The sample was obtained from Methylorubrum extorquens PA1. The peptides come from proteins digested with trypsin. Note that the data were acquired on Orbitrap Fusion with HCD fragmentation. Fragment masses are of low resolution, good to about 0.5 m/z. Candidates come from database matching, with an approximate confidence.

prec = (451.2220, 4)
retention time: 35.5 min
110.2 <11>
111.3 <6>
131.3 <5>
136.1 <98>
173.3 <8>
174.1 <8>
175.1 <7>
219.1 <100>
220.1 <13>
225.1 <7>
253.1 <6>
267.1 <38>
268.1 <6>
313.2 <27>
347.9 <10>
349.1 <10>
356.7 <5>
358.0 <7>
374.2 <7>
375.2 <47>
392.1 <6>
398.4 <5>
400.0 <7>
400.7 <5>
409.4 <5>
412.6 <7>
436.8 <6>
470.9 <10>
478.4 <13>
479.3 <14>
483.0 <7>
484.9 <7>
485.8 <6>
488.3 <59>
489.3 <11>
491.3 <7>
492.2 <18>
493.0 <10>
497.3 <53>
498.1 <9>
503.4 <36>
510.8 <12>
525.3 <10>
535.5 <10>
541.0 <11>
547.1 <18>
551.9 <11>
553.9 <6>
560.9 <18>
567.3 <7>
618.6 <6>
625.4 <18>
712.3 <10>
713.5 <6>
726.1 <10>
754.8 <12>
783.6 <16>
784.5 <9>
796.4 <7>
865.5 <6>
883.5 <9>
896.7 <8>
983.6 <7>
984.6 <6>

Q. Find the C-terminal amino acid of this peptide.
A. That is arginine (R).

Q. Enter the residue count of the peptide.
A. 16 amino acid residues.

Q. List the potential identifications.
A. YMGTNDHSIASHLVTR, probability 99%

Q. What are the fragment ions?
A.
mz,ion
375.2,y3
488.3,y4
625.4,y5
313.2,y5 2+
712.3,y6
356.7,y6 2+
783.6,y7
983.6,y9
492.2,y9 2+
560.9,y10 2+
726.1,y13 2+
503.4,y14 3+
547.1,y15 3+
567.3,b5
551.9,y10-H2O 2+
267.1,a2
754.8,y14 2+ or b14-H2O 2+
136.1,Imm-Y
489.3,y4 M+1
713.5,y6 M+1
784.5,y7 M+1

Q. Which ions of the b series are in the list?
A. b5.

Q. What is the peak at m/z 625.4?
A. The signal at m/z 625.4 is annotated y5: the last 5 residues (HLVTR), charge 1+.